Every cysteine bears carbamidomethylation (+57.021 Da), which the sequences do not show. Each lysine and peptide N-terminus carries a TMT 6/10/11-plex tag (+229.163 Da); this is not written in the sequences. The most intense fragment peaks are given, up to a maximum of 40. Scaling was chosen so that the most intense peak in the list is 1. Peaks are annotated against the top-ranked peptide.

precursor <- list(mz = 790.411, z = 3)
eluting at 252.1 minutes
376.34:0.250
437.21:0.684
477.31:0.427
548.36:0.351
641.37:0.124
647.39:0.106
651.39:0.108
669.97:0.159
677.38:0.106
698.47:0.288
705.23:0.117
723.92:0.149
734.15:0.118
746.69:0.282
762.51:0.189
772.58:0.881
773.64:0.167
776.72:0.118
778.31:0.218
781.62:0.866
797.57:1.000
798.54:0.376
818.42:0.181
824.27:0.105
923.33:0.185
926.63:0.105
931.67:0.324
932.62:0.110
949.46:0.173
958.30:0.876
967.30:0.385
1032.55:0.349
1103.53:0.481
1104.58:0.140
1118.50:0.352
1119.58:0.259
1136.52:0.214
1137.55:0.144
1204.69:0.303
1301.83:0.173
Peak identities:
797.57: b5
958.30: b16-H2O²⁺
437.21: y4
967.30: b16²⁺
798.54: b5 M+1
931.67: b15²⁺
698.47: b4
923.33: y9
723.92: b11²⁺
641.37: b10-H2O²⁺
824.27: y8
Proposed sequence: EILLVPGNSFFVDNSAPSSF
Est. probability: 90%
Not ruled out: none in contention
Bond coverage: 6 of 19 | Source protein: Kynurenine/alpha-aminoadipate aminotransferase, mitochondrial (Aadat, Q64602) | Residues: 378-397 | Observed mass: 2368.211 Da | Termini: one end was not made by the enzyme

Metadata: Sample species: Rattus norvegicus. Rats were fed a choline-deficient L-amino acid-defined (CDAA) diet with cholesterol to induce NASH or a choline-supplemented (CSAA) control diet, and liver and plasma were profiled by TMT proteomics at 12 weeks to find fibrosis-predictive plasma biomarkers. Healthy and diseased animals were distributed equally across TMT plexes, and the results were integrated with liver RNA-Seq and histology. Experimental condition: strain: Han Wistar (RjHan:WI); time: 12 weeks on diet; diet: CDAA and CSAA animals mixed in one TMT plex. enzyme=trypsin. MS2 spectra: CID, acquired on Orbitrap Fusion Lumos. MS2 resolution: low (0.5 m/z tolerance).